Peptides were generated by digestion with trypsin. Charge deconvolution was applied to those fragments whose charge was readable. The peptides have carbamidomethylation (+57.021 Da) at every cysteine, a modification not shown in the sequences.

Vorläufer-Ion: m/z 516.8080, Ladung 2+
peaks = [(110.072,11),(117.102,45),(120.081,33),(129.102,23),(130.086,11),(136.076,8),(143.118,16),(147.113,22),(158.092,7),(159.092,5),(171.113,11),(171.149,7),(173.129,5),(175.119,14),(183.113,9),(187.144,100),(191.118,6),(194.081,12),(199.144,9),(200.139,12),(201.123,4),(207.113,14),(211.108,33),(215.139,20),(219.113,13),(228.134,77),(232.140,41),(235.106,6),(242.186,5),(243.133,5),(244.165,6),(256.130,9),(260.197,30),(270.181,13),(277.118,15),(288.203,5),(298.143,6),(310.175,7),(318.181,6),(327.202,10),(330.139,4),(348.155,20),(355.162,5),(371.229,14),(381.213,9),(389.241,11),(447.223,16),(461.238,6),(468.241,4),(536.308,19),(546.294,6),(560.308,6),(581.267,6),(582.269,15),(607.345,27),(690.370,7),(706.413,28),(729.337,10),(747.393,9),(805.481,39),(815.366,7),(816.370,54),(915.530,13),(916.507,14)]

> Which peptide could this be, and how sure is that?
{"VQVVAFELK": 0.99}

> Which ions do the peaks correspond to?
120.081: imm(F), 129.102: y1-H2O, 130.086: y1-NH3, 147.113: y1, 200.139: a2, 211.108: b2-NH3, 228.134: b2, 242.186: y2-H2O, 260.197: y2, 270.181: internal VVA, 310.175: b3-NH3, 318.181: internal VAF, 327.202: b3, 348.155: internal AFE, 371.229: y3-H2O, 389.241: y3, 447.223: internal VAFE, 461.238: internal AFEL, 536.308: y4, 607.345: y5, 706.413: y6, 805.481: y7, 915.530: y8-H2O, 916.507: y8-NH3